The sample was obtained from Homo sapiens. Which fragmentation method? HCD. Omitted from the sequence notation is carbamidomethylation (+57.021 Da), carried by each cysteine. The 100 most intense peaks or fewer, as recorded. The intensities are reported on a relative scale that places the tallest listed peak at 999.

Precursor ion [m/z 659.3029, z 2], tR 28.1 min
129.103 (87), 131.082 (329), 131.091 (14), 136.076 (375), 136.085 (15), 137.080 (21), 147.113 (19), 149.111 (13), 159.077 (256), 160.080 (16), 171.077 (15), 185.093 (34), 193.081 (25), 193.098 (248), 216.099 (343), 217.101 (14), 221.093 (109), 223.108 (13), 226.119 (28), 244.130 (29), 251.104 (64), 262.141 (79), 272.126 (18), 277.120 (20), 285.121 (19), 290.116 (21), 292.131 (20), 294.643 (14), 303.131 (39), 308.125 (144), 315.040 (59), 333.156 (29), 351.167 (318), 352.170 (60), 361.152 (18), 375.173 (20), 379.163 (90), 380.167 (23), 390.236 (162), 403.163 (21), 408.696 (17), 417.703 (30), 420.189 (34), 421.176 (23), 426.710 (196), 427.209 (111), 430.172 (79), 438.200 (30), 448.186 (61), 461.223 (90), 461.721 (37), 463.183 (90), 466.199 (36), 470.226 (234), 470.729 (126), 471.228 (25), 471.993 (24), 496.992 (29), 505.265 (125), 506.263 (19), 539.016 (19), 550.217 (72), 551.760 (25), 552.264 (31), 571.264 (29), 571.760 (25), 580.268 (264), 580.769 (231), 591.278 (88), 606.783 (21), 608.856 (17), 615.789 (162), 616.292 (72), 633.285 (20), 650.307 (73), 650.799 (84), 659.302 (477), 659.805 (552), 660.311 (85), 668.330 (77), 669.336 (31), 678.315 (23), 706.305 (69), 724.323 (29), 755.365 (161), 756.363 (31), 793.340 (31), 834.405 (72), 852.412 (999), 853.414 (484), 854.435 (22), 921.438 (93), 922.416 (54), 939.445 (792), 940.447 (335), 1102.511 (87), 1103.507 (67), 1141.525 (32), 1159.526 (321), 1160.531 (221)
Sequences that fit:
#1 SAGYSPSYDKDK (0.99)
PTMs: none
Calculated monoisotopic mass: 1316.5885 Da
Error: +2.1 ppm
Bonds covered: 11 of 11
Protein: ELMO domain-containing protein 3 (ELMOD3, Q96FG2)
Position in protein: 23-34
Residues the ladder does not order: none
Peak assignments: 129.103 -> y1-H2O | 131.082 -> a2 | 136.076 -> imm Y | 137.080 -> imm Y isotope | 147.113 -> y1 | 159.077 -> b2 | 160.080 -> b2 isotope | 185.093 -> int(SP) | 193.098 -> int(GY-CO) | 216.099 -> b3 | 217.101 -> b3 isotope | 221.093 -> int(GY) | 223.108 -> int(YS-CO) | 244.130 -> y2-H2O | 251.104 -> int(YS) | 262.141 -> y2 | 272.126 -> int(SPS) | 290.116 -> int(GYS-H2O) | 292.131 -> int(AGY) | 308.125 -> int(GYS) | 351.167 -> a4 | 352.170 -> a4 isotope | 361.152 -> b4-H2O | 379.163 -> b4 | 380.167 -> b4 isotope | 390.236 -> y3 | 417.703 -> y7-H2O 2+ | 426.710 -> y7 2+ | 427.209 -> y7 2+ isotope | 438.200 -> a5 | 448.186 -> b5-H2O | 461.223 -> y8-H2O 2+ | 461.721 -> y8-H2O 2+ isotope | 463.183 -> int(PSYD) | 466.199 -> b5 | 470.226 -> y8 2+ | 470.729 -> y8 2+ isotope | 471.228 -> y8 2+ 2nd isotope | 505.265 -> y4 | 551.760 -> y9 2+ | 552.264 -> y9 2+ isotope | 571.264 -> y10-H2O 2+ | 580.268 -> y10 2+ | 580.769 -> y10 2+ isotope | 591.278 -> int(PSYDK) | 606.783 -> y11-H2O 2+ | 615.789 -> y11 2+ | 616.292 -> y11 2+ isotope | 659.302 -> prec 2+ | 659.805 -> prec 2+ isotope | 660.311 -> prec 2+ 2nd isotope | 668.330 -> y5 | 669.336 -> y5 isotope | 706.305 -> int(PSYDKD) | 755.365 -> y6 | 756.363 -> y6 isotope | 834.405 -> y7-H2O | 852.412 -> y7 | 853.414 -> y7 isotope | 921.438 -> y8-H2O | 922.416 -> y8-NH3 | 939.445 -> y8 | 940.447 -> y8 isotope | 1102.511 -> y9 | 1103.507 -> y9 isotope | 1141.525 -> y10-H2O | 1159.526 -> y10 | 1160.531 -> y10 isotope